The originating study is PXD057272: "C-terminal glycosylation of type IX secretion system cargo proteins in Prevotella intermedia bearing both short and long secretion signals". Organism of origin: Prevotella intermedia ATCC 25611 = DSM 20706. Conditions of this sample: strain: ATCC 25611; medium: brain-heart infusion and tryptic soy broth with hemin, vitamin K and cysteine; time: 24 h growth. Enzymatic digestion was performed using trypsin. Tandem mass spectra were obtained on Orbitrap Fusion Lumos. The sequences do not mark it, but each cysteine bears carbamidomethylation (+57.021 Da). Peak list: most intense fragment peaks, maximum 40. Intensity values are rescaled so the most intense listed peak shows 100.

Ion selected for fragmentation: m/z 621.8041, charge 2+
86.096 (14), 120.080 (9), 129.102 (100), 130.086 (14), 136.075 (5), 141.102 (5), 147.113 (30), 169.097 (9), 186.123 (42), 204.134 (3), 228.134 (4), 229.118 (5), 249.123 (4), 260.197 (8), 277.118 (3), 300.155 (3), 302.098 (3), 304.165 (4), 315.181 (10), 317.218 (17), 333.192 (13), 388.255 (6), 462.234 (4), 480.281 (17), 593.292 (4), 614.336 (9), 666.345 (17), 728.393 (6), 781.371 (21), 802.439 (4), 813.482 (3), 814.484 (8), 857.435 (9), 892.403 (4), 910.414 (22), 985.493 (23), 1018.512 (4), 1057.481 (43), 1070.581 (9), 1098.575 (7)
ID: NLSFDAM(ox)TSLK
Match confidence: 99%
Formula: C53H87N13O19S
Monoisotopic mass: 1241.5962 Da
Error: -2.0 ppm
Explained intensity: 42%
Cleavages seen: 5 of 10
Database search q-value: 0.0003
Protein match: DUF4435 domain-containing protein (CUB97_06050, A0A2M8M9F0)
Position in protein: 153-163
Measured neutral mass: 1241.594 Da
Matched peaks:
ion	m/z
immonium L/I	86.096
immonium F	120.080
y1-18	129.102
y1-17	130.086
y1	147.113
b2	228.134
y2	260.197
b4	462.234
y6	666.345
y7	781.371